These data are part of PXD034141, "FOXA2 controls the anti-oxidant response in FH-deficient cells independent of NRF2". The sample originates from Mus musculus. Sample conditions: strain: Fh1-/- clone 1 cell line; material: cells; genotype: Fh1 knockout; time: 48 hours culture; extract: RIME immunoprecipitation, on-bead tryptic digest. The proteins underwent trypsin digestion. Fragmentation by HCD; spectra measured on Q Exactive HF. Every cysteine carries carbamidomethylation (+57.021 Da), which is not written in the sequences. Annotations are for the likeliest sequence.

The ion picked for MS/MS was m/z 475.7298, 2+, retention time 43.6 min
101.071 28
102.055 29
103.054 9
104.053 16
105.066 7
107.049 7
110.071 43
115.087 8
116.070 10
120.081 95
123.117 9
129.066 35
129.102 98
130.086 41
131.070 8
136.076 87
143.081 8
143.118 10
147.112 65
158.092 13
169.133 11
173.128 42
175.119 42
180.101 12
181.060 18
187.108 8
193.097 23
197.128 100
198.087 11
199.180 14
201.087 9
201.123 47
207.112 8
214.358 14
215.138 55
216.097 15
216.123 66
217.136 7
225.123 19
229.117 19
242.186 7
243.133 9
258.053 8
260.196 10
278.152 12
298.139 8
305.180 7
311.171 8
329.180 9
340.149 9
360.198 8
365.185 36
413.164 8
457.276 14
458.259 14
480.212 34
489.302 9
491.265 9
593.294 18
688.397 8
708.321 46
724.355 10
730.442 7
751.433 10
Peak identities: y(1) = 147.112, y(2) = 278.152, y(3) = 365.185, y(4) = 480.212, y(5) = 593.294, y(6) = 708.321, b(2) = 243.133, y(1)-18 = 129.102, y(1)-17 = 130.086, b(2)-18 = 225.123, b(3)-18 = 340.149, a(1) = 102.055, a(2) = 215.138, immonium M = 104.053
Peptide matches:
* EIDLDSMK | 99%
PTMs: none
Molecular formula: C39H67N9O16S
Precursor error: +2.5 ppm
Share of listed intensity explained: 33%
Cleavages seen: 6 of 7
Peptide ends: one end was not made by the enzyme
Order not fixed by the main ion series: E1-I2